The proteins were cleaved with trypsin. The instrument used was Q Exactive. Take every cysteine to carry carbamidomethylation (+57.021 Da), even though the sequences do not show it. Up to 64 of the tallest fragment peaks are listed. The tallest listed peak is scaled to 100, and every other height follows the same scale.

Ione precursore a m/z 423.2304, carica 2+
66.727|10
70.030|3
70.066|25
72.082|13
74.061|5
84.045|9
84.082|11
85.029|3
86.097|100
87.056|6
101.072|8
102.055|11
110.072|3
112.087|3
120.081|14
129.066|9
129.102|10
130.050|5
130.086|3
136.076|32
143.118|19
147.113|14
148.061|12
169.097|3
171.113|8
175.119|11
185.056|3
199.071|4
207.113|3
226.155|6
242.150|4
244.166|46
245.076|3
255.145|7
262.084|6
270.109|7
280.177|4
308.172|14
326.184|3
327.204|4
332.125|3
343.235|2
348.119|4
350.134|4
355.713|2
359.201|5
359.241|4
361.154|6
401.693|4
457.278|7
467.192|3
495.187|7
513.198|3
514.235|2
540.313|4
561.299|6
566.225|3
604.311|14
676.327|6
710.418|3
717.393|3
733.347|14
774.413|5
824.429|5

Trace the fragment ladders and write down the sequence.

From precursor m/z 423.2304 and charge 2+, the neutral mass comes to 844.446 Da.

y series from the C-terminal end, starting value H2O + H+ (19.018):
y1 147.113: +128.095 = K
y2 244.166: +97.053 = P
y3 343.235: +99.069 = V
y4 457.278: +114.043 = N
y5 604.311: +147.033 = M(+15.99)
y6 717.393: +113.082 = L/I
y7 774.413: +57.020 = G
Subtracting the last y ion from MH+: 71.04 = A

b series (read from the N-terminus; start 1.007, a proton):
b(n) 129.066: +128.059 = a gap (could be Q, or A + G, in either order)
b(n) 242.150: +113.084 = L/I

With a calculated mass of 844.448 Da, AGLM[Oxidation]NVPK is the matched peptide. These steps cannot tell L from I.

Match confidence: 0.99
What each peak is:
mz,ion
147.113,y1
244.166,y2
343.235,y3
457.278,y4
604.311,y5
717.393,y6
359.201,y6++
774.413,y7
129.066,b2
242.150,b3
129.102,y1-H2O
130.086,y1-NH3
226.155,y2-H2O
540.313,y5-CH4SO
327.204,y6-CH4SO++
710.418,y7-CH4SO
101.072,a2
143.118,int. GL-CO
171.113,int. GL
262.084,int. M[Oxidation]N
361.154,int. M[Oxidation]NV
70.066,imm(P)
72.082,imm(V)
84.082,imm(K-NH3)
86.097,imm(L/I)
87.056,imm(N)